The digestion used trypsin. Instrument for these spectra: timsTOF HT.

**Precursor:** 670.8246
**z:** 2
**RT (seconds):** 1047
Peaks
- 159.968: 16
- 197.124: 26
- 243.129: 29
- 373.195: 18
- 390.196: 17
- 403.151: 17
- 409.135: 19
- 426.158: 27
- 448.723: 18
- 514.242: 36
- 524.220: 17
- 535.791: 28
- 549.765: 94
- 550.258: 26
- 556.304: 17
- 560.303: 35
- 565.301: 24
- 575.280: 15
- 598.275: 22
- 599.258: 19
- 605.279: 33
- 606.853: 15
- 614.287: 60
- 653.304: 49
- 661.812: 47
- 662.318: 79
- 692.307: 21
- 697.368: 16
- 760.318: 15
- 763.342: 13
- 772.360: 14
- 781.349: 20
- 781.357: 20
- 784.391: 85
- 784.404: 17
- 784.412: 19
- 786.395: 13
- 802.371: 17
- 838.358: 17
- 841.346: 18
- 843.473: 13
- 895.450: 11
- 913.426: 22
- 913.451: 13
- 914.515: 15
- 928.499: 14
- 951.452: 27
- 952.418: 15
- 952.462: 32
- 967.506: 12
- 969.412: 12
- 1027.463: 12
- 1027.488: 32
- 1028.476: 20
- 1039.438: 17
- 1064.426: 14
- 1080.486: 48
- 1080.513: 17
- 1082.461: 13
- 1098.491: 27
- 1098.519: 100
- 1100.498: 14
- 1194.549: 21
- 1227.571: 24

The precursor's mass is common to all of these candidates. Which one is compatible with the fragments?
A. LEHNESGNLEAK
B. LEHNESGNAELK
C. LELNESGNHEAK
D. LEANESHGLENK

Candidate D. Matched b and y ion counts: 5 for A, 6 for B, 5 for C and 16 for D.

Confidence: firm
Identified fragments:
390.196,y3
514.242,y9++
549.765,y10++
560.303,y5
605.279,y11-H2O++
614.287,y11++
661.812,prec-H2O++
662.318,prec-NH3++
697.368,y6
763.342,b7-H2O
781.349,b7
784.391,y7
838.358,b8
913.426,y8
951.452,b9
952.462,b9 M+1
1027.488,y9
1080.486,b10
1080.513,y10-H2O
1098.519,y10
1194.549,b11
1227.571,y11